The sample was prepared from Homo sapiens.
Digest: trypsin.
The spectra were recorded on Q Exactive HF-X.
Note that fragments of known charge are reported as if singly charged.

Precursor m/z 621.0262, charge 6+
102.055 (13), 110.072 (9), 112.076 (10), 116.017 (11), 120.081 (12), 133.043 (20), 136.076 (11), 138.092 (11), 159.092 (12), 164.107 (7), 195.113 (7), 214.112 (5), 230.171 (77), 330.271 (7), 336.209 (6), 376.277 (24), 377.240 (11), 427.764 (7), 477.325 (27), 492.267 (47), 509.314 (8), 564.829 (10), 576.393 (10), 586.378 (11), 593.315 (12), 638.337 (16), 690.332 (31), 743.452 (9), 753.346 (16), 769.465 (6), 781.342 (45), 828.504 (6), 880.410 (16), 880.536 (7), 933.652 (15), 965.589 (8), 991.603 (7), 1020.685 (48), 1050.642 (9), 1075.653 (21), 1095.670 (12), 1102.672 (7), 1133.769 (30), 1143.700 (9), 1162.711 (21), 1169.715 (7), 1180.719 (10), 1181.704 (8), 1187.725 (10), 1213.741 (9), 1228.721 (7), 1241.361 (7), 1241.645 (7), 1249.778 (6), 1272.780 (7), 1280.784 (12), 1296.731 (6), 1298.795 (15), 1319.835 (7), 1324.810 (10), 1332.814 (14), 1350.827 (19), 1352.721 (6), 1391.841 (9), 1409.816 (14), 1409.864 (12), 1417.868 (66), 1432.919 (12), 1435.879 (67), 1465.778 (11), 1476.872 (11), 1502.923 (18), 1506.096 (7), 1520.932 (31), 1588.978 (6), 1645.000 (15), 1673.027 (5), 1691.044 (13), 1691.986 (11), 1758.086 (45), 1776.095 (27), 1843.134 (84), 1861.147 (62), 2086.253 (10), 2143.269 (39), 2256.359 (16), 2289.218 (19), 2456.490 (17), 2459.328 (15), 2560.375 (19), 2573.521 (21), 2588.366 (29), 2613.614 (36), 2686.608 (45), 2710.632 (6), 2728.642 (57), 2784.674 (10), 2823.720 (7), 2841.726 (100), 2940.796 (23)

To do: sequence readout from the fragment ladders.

The 6+ precursor at m/z 621.0262 corresponds to a neutral mass of 3720.114 Da.

Here is the y series, read from the C-terminus and starting from water plus a proton (19.018):
y1 376.277: +357.259 = K(+229.16)
y2 477.325: +101.048 = T
y3 576.393: +99.068 = V
y4 933.652: +357.259 = K(+229.16)
y5 1020.685: +87.033 = S
y6 1133.769: +113.084 = L/I
y(n) 1319.835: +186.066 = possibly W, or A + D, or E + G
y(n) 1432.919: +113.084 = L/I
y(n) 1645.000: +212.081 = possibly D + P
y(n) 2086.253: +441.253 = an unassigned stretch
y(n) 2143.269: +57.016 = G
y(n) 2256.359: +113.090 = L/I
y(n) 2613.614: +357.255 = K(+229.16)
y(n) 2728.642: +115.028 = D
y(n) 2841.726: +113.084 = L/I
y(n) 2940.796: +99.070 = V
From the final y ion to the full peptide (MH+): 780.32 = an unassigned stretch

From the N-terminus, the b series, with one proton (1.007) as its origin:
b1 377.240: +376.233 = F with the terminal +229.16
b2 492.267: +115.027 = D
b4 781.342: +289.075 = possibly C(+57.02) + E
b5 880.410: +99.068 = V
b(n) 1465.778: +585.368 = an unassigned stretch
b(n) 2289.218: +823.440 = an unassigned stretch
b(n) 2459.328: +170.110 = possibly A + V, or G + L/I
b(n) 2588.366: +129.038 = E

Between the cleavages of b 2459.328 and y 1319.835, by the precursor mass: 57.03 = G

These singly charged ions give only part of the sequence: (tmt)-FD<gap 289.075>VLDK(tmt)LG<gap 441.253><gap 212.081>LGELSK(tmt)VTK(tmt). L stands for leucine or isoleucine, which have the same mass.

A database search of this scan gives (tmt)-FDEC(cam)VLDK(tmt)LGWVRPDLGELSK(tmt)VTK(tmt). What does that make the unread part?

Gap 289.075 -> EC(cam) (289.073)
Gap 441.253 -> WVR (441.249)
Gap 212.081 -> PD (212.080)
The whole peptide comes to 3720.110 Da, against 3720.114 measured.

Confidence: 0.99
Assigned peaks: 376.28 = y1, 477.33 = y2, 576.39 = y3, 933.65 = y4, 1020.69 = y5, 1133.77 = y6, 1319.84 = y8, 1432.92 = y9, 1645.00 = y11, 2086.25 = y14, 2143.27 = y15, 2256.36 = y16, 2613.61 = y17, 2728.64 = y18, 2841.73 = y19, 2940.80 = y20, 377.24 = b1, 492.27 = b2, 781.34 = b4, 880.41 = b5, 1465.78 = b8, 2289.22 = b15, 2459.33 = b17, 2588.37 = b18, 1298.80 = y17-NH3++, 2710.63 = y18-H2O, 2823.72 = y19-H2O, 593.32 = a3, 753.35 = a4, 2560.38 = a18, 586.38 = internal LDK(tmt), 102.06 = Imm-E, 120.08 = Imm-F, 133.04 = Imm-C(cam), 159.09 = Imm-W, 230.17 = tag ion